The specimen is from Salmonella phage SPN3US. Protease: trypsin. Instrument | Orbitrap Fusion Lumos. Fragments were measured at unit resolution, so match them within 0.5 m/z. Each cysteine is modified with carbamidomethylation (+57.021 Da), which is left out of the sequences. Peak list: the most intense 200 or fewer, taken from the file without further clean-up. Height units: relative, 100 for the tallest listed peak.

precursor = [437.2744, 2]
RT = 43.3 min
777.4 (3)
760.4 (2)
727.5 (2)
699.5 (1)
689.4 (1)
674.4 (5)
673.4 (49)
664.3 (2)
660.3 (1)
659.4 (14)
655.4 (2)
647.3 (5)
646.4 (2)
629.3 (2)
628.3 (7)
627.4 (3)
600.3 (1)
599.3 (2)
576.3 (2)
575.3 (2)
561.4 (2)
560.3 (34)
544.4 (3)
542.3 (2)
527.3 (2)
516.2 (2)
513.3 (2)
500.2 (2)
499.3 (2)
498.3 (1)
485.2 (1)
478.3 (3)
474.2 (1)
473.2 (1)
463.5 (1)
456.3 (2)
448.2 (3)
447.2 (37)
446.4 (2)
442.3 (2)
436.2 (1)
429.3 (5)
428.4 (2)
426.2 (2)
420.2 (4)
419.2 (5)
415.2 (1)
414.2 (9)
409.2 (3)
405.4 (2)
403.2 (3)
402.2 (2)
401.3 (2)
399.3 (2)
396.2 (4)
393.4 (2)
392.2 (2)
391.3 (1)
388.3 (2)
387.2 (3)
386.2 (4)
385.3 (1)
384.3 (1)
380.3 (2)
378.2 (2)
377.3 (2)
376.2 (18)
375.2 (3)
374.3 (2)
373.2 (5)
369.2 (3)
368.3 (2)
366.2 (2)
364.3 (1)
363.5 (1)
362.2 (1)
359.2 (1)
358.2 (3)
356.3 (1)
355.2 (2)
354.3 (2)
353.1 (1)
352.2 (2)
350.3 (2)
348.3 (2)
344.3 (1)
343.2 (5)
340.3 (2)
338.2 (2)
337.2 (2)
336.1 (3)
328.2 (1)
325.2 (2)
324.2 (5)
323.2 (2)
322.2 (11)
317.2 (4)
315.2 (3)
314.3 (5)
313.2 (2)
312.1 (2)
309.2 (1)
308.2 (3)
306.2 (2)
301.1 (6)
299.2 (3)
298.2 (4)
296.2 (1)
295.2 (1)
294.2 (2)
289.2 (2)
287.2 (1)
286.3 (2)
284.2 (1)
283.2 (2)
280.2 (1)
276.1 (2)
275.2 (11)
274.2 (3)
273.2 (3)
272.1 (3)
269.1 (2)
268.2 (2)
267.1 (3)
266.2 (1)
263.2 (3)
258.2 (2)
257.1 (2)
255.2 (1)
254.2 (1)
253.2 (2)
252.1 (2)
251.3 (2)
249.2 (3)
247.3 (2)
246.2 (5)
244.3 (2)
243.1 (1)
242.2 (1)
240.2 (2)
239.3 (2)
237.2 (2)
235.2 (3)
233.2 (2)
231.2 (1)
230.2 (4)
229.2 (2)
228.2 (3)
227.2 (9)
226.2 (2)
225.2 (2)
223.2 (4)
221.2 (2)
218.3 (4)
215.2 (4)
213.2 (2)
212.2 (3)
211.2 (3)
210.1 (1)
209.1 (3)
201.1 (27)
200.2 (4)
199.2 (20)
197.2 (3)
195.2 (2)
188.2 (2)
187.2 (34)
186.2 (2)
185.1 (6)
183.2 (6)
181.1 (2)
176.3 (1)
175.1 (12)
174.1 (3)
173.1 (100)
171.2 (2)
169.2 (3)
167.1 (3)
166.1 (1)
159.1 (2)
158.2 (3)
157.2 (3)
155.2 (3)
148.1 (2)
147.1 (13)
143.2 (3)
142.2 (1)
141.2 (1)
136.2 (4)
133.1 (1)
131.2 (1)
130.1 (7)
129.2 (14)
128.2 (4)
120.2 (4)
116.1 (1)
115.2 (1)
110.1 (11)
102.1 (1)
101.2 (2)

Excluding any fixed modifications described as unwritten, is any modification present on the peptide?
The answer is no.

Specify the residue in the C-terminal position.
Lysine [K].

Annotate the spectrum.
y1-H2O or y3-H2O++ 129.2
y1 147.1
a2 173.1
b2 201.1
y3 275.2
a3 286.3
b3 314.3
y4 376.2
y4 isotope 377.3
y5 447.2
y5 isotope 448.2
y6-H2O 542.3
y6 560.3
y6 isotope 561.4
y7-H2O 655.4
y7 673.4
y7 isotope 674.4

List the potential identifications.
SIIIATGAK - 99%